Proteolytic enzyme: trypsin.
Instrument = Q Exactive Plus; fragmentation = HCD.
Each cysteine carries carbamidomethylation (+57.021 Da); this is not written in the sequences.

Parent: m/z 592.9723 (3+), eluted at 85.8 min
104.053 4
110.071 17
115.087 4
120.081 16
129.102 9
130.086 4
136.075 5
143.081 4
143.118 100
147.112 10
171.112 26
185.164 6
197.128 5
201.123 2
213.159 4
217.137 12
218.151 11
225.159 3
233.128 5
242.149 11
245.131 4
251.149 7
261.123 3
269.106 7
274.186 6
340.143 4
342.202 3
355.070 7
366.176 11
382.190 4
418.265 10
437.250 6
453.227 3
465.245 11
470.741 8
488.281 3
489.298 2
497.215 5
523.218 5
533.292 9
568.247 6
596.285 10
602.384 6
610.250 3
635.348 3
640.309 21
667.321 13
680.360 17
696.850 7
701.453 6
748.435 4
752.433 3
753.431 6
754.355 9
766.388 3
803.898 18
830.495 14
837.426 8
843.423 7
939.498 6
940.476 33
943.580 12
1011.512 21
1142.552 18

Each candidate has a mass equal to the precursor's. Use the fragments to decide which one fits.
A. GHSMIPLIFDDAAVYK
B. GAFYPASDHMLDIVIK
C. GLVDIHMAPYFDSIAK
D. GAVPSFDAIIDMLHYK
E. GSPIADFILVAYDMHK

C, namely GLVDIHMAPYFDSIAK. b and y ions that find a matching peak: 1 for A, 1 for B, 17 for C, 1 for D and 1 for E.

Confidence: secure
Fragment assignments:
  104.053 imm. M
  110.071 imm. H
  120.081 imm. F
  129.102 y1-H2O
  130.086 y1-NH3
  136.075 imm. Y
  143.118 a2
  147.112 y1
  171.112 b2
  185.164 int. LV-CO
  201.123 y2-NH3
  213.159 int. LV
  218.151 y2
  233.128 int. PY-CO
  251.149 int. IH
  261.123 int. PY
  269.106 int. HM
  340.143 int. HMA
  366.176 int. DIH
  382.190 int. IHM
  418.265 y4
  453.227 int. IHMA
  465.245 int. VDIH
  470.741 y8 2+
  497.215 int. DIHM
  523.218 int. PYFD
  533.292 y5
  610.250 int. PYFDS
  635.348 b6
  640.309 y11 2+
  680.360 y6
  696.850 y12 2+
  766.388 b7
  803.898 y14 2+
  837.426 b8
  843.423 y7
  940.476 y8
  1011.512 y9
  1142.552 y10
Further peaks fit a co-eluting peptide: AAVLEVLQTLK, charge 2, m/z 592.87; its peaks: b2 143.081, b3 242.149, y4 489.298, y5 602.384, y6 701.453, y7 830.495, y8 943.580